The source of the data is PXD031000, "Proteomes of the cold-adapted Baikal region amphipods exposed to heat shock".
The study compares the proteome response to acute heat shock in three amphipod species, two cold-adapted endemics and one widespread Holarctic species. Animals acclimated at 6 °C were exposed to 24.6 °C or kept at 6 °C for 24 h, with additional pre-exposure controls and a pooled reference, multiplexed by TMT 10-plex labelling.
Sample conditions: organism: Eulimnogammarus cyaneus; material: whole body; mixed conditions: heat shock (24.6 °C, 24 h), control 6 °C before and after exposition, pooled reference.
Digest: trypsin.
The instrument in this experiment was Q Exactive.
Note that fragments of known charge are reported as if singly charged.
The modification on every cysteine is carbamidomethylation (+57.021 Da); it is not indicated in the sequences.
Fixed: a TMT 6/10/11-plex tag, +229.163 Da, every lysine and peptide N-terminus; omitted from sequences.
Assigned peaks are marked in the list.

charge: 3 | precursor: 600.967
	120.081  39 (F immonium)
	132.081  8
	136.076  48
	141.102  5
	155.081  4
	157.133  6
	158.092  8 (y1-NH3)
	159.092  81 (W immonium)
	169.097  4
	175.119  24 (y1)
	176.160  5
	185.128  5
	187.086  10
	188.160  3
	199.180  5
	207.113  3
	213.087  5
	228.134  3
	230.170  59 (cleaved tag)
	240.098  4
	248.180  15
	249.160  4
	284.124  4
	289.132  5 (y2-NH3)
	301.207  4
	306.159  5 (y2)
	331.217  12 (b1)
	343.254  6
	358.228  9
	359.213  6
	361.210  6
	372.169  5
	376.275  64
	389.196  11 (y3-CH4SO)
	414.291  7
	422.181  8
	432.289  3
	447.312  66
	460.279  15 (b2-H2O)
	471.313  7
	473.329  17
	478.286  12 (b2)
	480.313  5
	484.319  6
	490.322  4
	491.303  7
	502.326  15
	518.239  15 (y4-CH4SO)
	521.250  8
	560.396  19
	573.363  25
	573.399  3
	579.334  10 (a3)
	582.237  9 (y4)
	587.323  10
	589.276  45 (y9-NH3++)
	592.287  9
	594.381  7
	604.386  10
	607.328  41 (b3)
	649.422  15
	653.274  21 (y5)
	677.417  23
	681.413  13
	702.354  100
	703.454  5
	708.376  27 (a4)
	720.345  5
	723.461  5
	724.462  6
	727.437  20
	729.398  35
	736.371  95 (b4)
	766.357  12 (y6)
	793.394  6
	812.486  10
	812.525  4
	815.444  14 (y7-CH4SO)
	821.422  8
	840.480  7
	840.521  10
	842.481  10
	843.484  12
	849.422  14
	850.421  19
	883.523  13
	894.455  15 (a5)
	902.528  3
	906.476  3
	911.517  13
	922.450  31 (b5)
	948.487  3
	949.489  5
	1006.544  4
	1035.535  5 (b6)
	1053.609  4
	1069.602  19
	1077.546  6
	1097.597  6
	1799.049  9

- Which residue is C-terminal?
  Arginine, written R.

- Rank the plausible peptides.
  1. TFEEWLLAEM[Oxidation]MR, high

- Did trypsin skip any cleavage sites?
  Zero missed sites.